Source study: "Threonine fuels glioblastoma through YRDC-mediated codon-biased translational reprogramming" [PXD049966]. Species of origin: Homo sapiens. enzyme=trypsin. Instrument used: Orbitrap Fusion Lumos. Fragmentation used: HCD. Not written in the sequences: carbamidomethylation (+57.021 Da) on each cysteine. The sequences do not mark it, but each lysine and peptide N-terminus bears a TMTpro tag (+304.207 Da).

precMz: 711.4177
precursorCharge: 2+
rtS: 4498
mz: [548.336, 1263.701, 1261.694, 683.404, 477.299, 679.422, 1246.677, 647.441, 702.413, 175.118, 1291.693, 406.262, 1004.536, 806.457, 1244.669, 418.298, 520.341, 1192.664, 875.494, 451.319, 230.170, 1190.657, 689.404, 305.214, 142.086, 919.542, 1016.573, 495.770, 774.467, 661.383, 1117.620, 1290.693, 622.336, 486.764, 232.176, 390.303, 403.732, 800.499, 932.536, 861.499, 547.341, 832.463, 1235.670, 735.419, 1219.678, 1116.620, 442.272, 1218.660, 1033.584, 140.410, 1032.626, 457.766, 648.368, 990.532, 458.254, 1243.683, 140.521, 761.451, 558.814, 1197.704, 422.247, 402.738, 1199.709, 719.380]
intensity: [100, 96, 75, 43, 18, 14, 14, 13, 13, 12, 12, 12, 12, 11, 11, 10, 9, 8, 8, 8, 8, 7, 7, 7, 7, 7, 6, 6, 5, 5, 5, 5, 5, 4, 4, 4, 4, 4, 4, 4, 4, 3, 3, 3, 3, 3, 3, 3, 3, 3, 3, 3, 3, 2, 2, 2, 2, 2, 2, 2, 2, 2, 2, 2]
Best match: TSEIALLQSR
ID confidence: 85%
Next best: none
Mods: only the fixed ones
Molecular formula: C55[13C]7H109N15[15N]2O20
Calculated monoisotopic mass: 1420.8210 Da
Backbone bonds with an ion: 7 of 9
Measured neutral mass: 1420.821 Da
Specificity: one end was not made by the enzyme
Residues whose order the peaks leave open: S2-E3, Q8-S9
Fragment annotation: 175.118 y1, 800.499 y7, 1016.573 y9, 406.262 b1, 622.336 b3, 735.419 b4, 806.457 b5, 919.542 b6, 1032.626 b7, 702.413 parent-H2O^2, 305.214 cleaved tag